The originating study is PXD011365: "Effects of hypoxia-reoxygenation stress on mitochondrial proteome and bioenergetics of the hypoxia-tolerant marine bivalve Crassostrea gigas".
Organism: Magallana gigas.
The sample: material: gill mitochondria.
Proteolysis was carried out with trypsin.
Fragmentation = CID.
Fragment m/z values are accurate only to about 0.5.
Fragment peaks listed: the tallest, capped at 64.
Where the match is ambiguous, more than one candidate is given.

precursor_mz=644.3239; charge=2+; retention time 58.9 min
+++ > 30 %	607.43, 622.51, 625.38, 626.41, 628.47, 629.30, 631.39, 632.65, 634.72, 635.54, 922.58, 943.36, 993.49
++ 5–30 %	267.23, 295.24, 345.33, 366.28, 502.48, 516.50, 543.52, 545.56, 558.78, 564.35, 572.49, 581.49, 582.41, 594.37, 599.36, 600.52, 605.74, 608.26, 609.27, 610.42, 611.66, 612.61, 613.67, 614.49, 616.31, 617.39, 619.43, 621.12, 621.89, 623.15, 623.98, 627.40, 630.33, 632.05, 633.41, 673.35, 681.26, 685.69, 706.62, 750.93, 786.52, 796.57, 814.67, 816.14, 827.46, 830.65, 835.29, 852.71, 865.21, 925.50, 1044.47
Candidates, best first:
  FFASQ[+0.9840]VDFTPK (confidence 90%)
Formula: C62H86N12O18 | Calculated monoisotopic mass: 1286.6183 Da | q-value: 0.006 | Neutral mass: 1286.633 Da | Stretches of unproven order: S4-Q5, P10-K11
Peak annotations:
267.23  a2+
295.24  b2+
345.33  y3+
366.28  b3+
564.35  b5-H2O+
582.41  b5+
607.43  y5+
608.26  y5+ iso1
635.54  precursor-H2O++
681.26  b6+
706.62  y6+
796.57  b7+
922.58  y8+
925.50  b8-H2O+
943.36  b8+
993.49  y9+
1044.47  b9+